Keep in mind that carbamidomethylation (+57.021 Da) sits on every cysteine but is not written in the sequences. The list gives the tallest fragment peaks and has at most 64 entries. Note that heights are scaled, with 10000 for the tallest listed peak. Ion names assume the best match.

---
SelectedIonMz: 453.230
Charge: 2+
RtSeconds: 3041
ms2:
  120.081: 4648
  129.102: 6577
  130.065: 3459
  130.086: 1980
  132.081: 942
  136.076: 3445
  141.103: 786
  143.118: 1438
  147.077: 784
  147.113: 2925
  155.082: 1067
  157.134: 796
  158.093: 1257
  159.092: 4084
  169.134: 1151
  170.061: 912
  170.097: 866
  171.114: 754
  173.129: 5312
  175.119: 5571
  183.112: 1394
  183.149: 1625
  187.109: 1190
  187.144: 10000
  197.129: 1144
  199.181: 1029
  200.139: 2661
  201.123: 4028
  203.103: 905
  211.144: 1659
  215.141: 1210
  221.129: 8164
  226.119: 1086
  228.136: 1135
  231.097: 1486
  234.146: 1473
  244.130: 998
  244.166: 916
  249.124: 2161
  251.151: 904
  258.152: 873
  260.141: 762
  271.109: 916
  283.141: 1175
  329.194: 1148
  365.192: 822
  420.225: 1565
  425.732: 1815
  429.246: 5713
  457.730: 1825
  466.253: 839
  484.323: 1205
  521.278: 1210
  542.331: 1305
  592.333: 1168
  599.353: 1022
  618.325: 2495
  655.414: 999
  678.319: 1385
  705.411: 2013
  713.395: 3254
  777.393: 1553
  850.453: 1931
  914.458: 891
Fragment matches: 147.113 (y(1)), 234.146 (y(2)), 420.225 (y(3)), 521.278 (y(4)), 618.325 (y(5)), 129.102 (y(1)-H2O), 130.086 (y(1)-NH3), 260.141 (a(2)), 159.092 (imm. W)
Hits: {"WTPTWSK": "90%"}
Theoretical neutral mass: 904.4443 Da | Share of listed intensity explained: 18% | Cleavages seen: 5 of 6 | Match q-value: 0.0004 | Order taken from the database: W1-T2

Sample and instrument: The material is from Sporothrix sp. Cleaved with trypsin. Measured on Orbitrap Exploris 480 (HCD).